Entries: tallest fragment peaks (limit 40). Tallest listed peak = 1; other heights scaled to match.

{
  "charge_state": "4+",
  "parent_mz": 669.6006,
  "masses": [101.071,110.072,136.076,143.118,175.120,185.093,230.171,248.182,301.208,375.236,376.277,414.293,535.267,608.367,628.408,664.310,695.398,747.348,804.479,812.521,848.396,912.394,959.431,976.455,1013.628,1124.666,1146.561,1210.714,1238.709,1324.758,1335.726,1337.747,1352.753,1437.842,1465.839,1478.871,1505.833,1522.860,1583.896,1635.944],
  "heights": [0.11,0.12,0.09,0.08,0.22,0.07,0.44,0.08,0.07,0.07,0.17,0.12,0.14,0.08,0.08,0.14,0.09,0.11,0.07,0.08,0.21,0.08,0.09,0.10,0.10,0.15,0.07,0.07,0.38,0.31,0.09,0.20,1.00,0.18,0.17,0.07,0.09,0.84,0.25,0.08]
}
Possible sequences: {"[TMT6plex]-ALIERPSQNNIGIQTM[Oxidation]EC[Carbamidomethyl]SLR": "99%"}
Mods: a TMT 6/10/11-plex tag on the N-terminus, oxidation on M16 and carbamidomethylation on C18
Molecular formula: C108[13C]4H192N33[15N]O37S2
Share of listed intensity explained: 77%
Bond coverage: 14 of 20
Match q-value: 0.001
Protein: TP53-binding protein 1 (TP53BP1, Q12888)
Taxon: Homo sapiens
Precursor neutral mass: 2674.373 Da
Stretches of unproven order: I3-R5, P6-Q8, T15-M16, S19-L20
Ions assigned: 101.071 imm. Q, 175.120 y1, 185.093 PS internal, 230.171 intact tag, 301.208 b1, 375.236 y3, 414.293 b2, 535.267 y4, 664.310 y5, 747.348 y6-CH4SO, 812.521 b5, 848.396 y7-CH4SO, 912.394 y7, 976.455 y8-CH4SO, 1124.666 b8, 1146.561 y10-CH4SO, 1210.714 a9, 1238.709 b9, 1324.758 a10, 1335.726 b10-NH3, 1352.753 b10, 1437.842 a11, 1465.839 b11, 1505.833 b12-NH3, 1522.860 b12, 1635.944 b13

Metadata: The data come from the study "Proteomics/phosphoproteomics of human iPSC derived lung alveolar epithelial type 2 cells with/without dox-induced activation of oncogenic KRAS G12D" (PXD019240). Source species: Homo sapiens. Experimental condition: strain: iPSC line with NKX2-1 GFP and SFTPC tdTomato reporters; material: iPSC-derived alveolar epithelial type 2 cells; genotype: doxycycline-inducible KRAS G12D in AAVS1; extract: whole proteome; tmt mix: doxycycline vs vehicle. The proteins underwent trypsin digestion. Spectra from Q Exactive HF-X. Multiply charged fragments may be listed at their singly charged m/z, since the data were charge-deconvoluted.